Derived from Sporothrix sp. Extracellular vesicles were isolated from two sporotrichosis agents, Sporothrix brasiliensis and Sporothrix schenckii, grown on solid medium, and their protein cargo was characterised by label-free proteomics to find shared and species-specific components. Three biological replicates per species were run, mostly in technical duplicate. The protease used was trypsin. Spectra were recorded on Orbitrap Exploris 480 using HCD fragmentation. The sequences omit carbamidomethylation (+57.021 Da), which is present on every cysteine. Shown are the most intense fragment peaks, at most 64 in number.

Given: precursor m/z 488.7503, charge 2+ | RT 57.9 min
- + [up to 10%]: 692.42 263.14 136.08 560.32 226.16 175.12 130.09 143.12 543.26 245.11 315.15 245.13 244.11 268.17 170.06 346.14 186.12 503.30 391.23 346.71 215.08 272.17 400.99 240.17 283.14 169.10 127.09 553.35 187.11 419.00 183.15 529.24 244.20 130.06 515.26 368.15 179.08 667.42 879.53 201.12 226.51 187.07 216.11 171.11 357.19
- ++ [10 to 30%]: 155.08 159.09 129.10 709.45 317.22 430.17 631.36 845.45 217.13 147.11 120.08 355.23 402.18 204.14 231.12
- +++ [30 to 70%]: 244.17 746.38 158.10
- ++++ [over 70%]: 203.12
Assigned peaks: 147.11 y1 +K, 204.14 y2 +G, 317.22 y3 +L, 503.30 y4 +W, 560.32 y5 +G, 631.36 y6 +A, 746.38 y7 +D, 845.45 y8 +V, 231.12 b2 +MV, 346.14 b3 +D, 129.10 y1-H2O, 130.09 y1-NH3, 186.12 y2-H2O, 187.11 y2-NH3, 203.12 a2, 143.12 int LG-CO, 171.11 int LG, 187.07 int DA, 216.11 int GW-CO, 244.11 int GW, 315.15 int AGW, 430.17 int DAGW, 159.09 W immonium
Sequence: MVDAGWLGK (near certain)
Chemical formula: C44H69N11O12S; Precursor mass error: +1.3 ppm; Share of listed intensity explained: 51%; Cleavages seen: 8 of 8; Precursor neutral mass: 975.486 Da